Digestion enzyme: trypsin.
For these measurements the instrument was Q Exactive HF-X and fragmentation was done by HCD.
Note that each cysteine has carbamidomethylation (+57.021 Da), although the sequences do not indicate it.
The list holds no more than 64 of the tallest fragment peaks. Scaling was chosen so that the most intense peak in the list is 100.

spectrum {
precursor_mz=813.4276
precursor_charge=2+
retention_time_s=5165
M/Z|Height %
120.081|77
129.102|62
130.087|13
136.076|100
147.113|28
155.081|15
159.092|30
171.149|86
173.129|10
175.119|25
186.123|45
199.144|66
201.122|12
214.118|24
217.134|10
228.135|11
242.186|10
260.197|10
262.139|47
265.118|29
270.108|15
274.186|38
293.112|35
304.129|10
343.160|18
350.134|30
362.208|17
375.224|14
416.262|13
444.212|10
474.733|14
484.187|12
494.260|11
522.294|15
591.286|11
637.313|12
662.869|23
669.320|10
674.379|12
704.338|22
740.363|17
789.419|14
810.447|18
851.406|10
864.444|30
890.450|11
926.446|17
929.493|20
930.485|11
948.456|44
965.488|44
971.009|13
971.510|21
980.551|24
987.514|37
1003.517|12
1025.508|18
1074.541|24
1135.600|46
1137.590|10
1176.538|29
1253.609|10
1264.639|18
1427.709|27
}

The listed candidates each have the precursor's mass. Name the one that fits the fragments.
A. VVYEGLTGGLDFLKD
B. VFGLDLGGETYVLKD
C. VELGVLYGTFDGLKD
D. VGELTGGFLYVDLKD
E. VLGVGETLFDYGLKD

Best fit: A
b and y ions matched to peaks: 11 for A, 2 for B, 2 for C, 2 for D and 2 for E.

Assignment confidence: high, 99%
Fragment ions: 136.08 -> imm. Y | 171.15 -> a2 | 120.08 -> imm. F | 199.14 -> b2 | 262.14 -> y2 | 1135.60 -> y11 | 948.46 -> y9-NH3 | 965.49 -> y9 | 293.11 -> internal-YE | 350.13 -> internal-YEG | 864.44 -> y8 | 265.12 -> internal-YE-CO | 1427.71 -> y13 | 971.51 -> b10-H2O | 343.16 -> internal-GGLD | 1264.64 -> y12 | 362.21 -> b3 | 522.29 -> y4 | 474.73 -> y9-NH3^2 | 789.42 -> y7-H2O | 375.22 -> y3 | 637.31 -> y5 | 228.14 -> internal-GGL | 242.19 -> internal-LK